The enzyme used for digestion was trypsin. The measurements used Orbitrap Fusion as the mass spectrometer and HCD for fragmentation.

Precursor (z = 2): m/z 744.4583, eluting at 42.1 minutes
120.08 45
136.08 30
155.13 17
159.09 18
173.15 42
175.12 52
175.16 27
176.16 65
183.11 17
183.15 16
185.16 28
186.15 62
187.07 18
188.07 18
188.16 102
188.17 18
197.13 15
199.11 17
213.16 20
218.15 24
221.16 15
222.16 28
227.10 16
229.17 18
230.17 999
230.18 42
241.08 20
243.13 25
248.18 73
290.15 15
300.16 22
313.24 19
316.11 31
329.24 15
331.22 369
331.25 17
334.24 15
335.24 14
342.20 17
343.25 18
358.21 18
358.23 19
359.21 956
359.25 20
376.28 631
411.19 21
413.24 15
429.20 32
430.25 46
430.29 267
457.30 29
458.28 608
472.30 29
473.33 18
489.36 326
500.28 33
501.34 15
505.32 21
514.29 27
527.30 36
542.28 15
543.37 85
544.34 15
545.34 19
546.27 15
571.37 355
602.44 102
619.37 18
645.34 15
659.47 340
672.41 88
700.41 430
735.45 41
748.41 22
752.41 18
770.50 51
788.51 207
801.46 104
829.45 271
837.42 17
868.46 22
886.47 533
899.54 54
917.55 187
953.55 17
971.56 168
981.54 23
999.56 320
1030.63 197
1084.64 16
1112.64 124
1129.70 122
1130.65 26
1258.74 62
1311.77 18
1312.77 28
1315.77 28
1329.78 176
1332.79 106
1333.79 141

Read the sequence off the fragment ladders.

With a charge of 2+, the precursor at m/z 744.4583 amounts to 1486.902 Da as a neutral molecule.

Beginning at water plus a proton (19.018), read the y ions from the C-terminus:
y1 376.28: +357.26 = K(+229.16)
y2 489.36: +113.08 = L/I
y3 602.44: +113.08 = L/I
y4 659.47: +57.03 = G
y5 788.51: +129.04 = E
y6 917.55: +129.04 = E
y7 1030.63: +113.08 = L/I
y8 1129.70: +99.07 = V
End of the y ladder to MH+: 358.21 = E with the terminal +229.16

The b-ion series, read from the N-terminus, with a start of 1.007 (one proton):
b1 359.21: +358.20 = E with the terminal +229.16
b2 458.28: +99.07 = V
b3 571.37: +113.09 = L/I
b4 700.41: +129.04 = E
b5 829.45: +129.04 = E
b6 886.47: +57.02 = G
b7 999.56: +113.09 = L/I
b8 1112.64: +113.08 = L/I
Going from the last b ion to the whole peptide (MH+ minus water): 357.26 = K(+229.16)

The peptide assignment is (+229.16)-EVLEEGLLK(+229.16), for which the calculated mass is 1486.901 Da. These steps cannot tell L from I.

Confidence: 99%
Identified fragments:
m/z 185.16: internal VL-CO
m/z 187.07: internal EG
m/z 213.16: internal VL
m/z 230.17: cleaved tag
m/z 243.13: internal LE
m/z 300.16: internal EGL
m/z 316.11: internal EEG
m/z 331.22: a1
m/z 342.20: internal VLE
m/z 359.21: b1
m/z 359.25: y1-NH3
m/z 376.28: y1
m/z 413.24: internal EGLL
m/z 429.20: internal LEEG
m/z 430.29: a2
m/z 458.28: b2
m/z 489.36: y2
m/z 543.37: a3
m/z 571.37: b3
m/z 602.44: y3
m/z 659.47: y4
m/z 672.41: a4
m/z 700.41: b4
m/z 735.45: p-H2O^2+
m/z 770.50: y5-H2O
m/z 788.51: y5
m/z 801.46: a5
m/z 829.45: b5
m/z 868.46: b6-H2O
m/z 886.47: b6
m/z 899.54: y6-H2O
m/z 917.55: y6
m/z 971.56: a7
m/z 981.54: b7-H2O
m/z 999.56: b7
m/z 1030.63: y7
m/z 1084.64: a8
m/z 1112.64: b8
m/z 1129.70: y8